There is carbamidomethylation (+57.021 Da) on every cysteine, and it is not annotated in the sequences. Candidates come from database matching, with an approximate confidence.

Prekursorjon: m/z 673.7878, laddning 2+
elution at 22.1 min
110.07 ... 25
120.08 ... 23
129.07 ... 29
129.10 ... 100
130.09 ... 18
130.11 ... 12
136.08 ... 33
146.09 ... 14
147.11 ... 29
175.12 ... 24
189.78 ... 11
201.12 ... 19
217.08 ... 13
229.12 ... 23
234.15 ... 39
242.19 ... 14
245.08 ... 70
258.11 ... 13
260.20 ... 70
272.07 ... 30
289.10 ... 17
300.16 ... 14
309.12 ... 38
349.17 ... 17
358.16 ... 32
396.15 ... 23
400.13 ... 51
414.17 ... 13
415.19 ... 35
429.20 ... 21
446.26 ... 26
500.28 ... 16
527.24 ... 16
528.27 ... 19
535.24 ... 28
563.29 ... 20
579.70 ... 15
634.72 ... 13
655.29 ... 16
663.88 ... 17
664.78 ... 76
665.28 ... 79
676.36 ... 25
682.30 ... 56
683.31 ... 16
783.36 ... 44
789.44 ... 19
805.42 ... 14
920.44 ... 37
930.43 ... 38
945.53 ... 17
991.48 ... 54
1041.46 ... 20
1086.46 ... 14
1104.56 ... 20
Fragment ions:
| m/z | ion |
|---|---|
| 147.11 | y(1) |
| 234.15 | y(2) |
| 349.17 | y(3) |
| 535.24 | y(5) |
| 682.30 | y(6) |
| 783.36 | y(7) |
| 930.43 | y(8) |
| 289.10 | b(2) |
| 665.28 | b(5) |
| 129.10 | y(1)-H2O |
| 130.09 | y(1)-NH3 |
| 1041.46 | y(9)-NH3 |
| 272.07 | b(2)-NH3 |
| 400.13 | b(3)-NH3 |
| 664.78 | precursor-H2O++ |
| 120.08 | imm F |
| 130.11 | y(1)-H2O iso1 |
Top hit: QCQFTFGEDSK
How sure: 0.99
Mods: only the fixed ones
Molecular formula: C57H83N15O21S
Precursor error: +0.1 ppm
Matched intensity: 43%
Cleavages seen: 8 of 10
Species: Homo sapiens

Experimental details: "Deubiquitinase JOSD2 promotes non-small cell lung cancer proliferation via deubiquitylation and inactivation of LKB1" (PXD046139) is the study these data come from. Taxonomy: Homo sapiens. Sample conditions: material: cell lysate affinity pull-down. The proteins underwent trypsin digestion. Fragmentation by HCD; spectra measured on Q Exactive Plus.